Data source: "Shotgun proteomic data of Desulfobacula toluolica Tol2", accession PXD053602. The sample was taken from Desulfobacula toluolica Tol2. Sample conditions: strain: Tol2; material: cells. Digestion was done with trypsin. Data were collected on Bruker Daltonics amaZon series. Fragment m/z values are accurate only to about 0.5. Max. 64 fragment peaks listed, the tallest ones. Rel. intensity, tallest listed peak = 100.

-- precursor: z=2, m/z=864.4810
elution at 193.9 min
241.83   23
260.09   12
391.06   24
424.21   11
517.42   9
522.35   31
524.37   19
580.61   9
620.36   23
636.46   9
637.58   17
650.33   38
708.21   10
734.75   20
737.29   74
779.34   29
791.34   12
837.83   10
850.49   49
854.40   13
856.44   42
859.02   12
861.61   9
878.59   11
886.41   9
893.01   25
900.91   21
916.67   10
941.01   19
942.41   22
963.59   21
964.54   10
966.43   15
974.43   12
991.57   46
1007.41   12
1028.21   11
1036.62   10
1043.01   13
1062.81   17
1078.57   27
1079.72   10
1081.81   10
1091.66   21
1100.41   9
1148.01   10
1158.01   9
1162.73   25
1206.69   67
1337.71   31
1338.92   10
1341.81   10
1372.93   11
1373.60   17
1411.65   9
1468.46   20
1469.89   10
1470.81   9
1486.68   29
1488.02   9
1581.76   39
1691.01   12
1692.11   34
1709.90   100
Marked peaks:
ion	m/z
y2	260.09
y3	391.06
y4	522.35
y6	650.33
y7	737.29
y8	850.49
y9	963.59
y10	1091.66
y11	1162.73
y13	1372.93
y14	1486.68
y15++	779.34
b7	637.58
b9	878.59
b10	991.57
b11	1078.57
b13	1206.69
b14	1337.71
b16	1581.76
b7-NH3	620.36
b9-NH3	861.61
b10-NH3	974.43
prec-NH3++	856.44
y9 isotope	964.54
b11 isotope	1079.72
What it could be:
1. GIANPIAQILSGAMMLK, firm
Modified residues: none; Theoretical neutral mass: 1726.9474 Da; Precursor mass error: +0.0 ppm; Matched intensity: 53%; Bond coverage: 13 of 16; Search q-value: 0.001; Protein's organism: Desulfobacula toluolica; Order not fixed by the main ion series: G1-I2, P5-I6, G12-A13